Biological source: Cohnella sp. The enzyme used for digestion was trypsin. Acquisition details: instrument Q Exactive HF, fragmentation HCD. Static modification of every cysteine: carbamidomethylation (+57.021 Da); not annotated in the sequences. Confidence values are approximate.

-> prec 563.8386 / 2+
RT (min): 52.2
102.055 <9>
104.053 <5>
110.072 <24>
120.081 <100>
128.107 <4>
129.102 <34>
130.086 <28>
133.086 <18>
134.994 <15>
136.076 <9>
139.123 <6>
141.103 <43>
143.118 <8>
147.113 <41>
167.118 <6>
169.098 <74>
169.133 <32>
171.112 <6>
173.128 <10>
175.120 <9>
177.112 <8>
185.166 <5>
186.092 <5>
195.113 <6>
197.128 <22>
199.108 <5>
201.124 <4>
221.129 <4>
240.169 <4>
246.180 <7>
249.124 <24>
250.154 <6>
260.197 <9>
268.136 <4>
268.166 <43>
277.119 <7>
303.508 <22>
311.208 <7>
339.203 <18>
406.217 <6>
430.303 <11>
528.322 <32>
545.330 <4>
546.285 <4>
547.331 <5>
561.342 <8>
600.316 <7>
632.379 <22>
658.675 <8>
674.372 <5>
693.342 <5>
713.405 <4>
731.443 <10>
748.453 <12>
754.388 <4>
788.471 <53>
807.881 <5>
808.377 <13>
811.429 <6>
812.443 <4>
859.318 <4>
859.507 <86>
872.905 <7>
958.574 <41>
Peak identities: 147.113 y_1 +K; 260.197 y_2 +I; 430.303 y_4 +GL; 561.342 y_5 +M; 632.379 y_6 +A; 731.443 y_7 +V; 788.471 y_8 +G; 859.507 y_9 +A; 958.574 y_10 +V; 528.322 y_11++ +P; 169.098 b_2 +AP; 268.166 b_3 +V; 339.203 b_4 +A; 754.388 b_9; 129.102 y_1-H2O; 130.086 y_1-NH3; 250.154 b_3-H2O; 141.103 a_2; 240.169 a_3; 311.208 a_4; 143.118 int(VA-CO); 169.133 int(PV-CO); 171.112 int(VA); 197.128 int(PV); 104.053 immonium M
Leading candidate: APVAGVAMGLIK
Certainty: firm, 99%
Mods: none
Elemental formula: C51H91N13O13S
Monoisotopic mass: 1125.6580 Da
Mass error: +4.1 ppm
Bond coverage: 11 of 11
Neutral mass: 1125.663 Da